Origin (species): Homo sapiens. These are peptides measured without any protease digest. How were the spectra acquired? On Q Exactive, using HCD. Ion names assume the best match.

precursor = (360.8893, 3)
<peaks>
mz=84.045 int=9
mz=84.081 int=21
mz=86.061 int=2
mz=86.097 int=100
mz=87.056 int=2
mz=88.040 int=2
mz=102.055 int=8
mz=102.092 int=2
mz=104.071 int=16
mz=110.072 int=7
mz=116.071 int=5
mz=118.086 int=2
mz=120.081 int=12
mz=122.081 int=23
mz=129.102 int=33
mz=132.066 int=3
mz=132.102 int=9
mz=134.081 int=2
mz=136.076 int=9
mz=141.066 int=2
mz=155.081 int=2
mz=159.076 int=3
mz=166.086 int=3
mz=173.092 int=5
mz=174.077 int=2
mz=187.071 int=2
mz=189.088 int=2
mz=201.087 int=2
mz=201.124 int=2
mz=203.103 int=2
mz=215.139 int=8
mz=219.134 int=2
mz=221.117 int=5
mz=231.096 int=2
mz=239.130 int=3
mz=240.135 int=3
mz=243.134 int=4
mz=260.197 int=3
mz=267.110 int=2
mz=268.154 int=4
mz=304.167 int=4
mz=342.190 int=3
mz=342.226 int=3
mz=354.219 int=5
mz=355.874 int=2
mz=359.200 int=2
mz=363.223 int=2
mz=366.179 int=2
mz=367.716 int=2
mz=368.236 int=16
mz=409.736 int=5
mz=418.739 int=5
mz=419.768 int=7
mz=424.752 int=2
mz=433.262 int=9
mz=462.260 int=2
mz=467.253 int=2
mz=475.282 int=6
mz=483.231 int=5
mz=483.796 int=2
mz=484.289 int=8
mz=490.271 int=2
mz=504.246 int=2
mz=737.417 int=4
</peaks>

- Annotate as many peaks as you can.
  {"imm L/I": 86.097, "imm K-NH3": 84.081, "imm E-H2O": 84.045, "y1": 132.102, "imm E": 102.055, "a2": 215.139, "y8^2+": 484.289, "imm H": 110.072, "y7^2+": 419.768, "b8^2+": 475.282, "b2": 243.134, "y2": 260.197}

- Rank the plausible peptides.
  LEATLRHKL, 90%